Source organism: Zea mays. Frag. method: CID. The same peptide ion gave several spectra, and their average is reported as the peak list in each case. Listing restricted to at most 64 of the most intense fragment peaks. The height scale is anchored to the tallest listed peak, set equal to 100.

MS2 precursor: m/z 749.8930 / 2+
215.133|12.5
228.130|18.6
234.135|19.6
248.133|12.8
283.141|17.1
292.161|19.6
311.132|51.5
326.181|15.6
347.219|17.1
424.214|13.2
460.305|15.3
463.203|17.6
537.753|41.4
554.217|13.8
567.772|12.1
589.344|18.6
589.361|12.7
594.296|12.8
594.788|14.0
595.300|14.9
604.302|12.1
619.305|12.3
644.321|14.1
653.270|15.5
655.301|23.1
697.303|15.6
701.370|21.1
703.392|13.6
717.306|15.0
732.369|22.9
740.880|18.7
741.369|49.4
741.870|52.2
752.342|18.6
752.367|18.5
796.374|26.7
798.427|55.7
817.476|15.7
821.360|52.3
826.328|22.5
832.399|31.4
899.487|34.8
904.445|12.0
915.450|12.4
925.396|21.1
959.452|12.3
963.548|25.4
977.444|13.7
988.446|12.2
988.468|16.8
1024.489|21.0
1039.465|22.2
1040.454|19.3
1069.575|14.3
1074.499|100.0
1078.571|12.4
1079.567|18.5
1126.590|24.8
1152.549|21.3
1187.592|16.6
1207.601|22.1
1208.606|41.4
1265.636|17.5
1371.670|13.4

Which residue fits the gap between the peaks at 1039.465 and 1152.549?
The gap equals 113.084 and corresponds to leucine or isoleucine (L/I), which has a residue mass of 113.084.

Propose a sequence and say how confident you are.
KYEDFINELISK, confident, 99%

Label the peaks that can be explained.
234.135 [y2], 292.161 [b2], 347.219 [y3], 460.305 [y4], 567.772 [b9-H2O(2+)], 589.361 [y5], 595.300 [y10-H2O(2+)], 604.302 [y10(2+)], 703.392 [y6], 740.880 [precursor-H2O(2+)], 741.369 [precursor-NH3(2+)], 741.870 [precursor-NH3(2+) isotope], 796.374 [b6], 963.548 [y8], 1039.465 [b8], 1040.454 [b8 isotope], 1078.571 [y9], 1152.549 [b9], 1207.601 [y10], 1265.636 [b10]

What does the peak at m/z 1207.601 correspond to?
The peak at m/z 1207.601 is the ion y10, which here means the last 10 residues (EDFINELISK), charge 1+.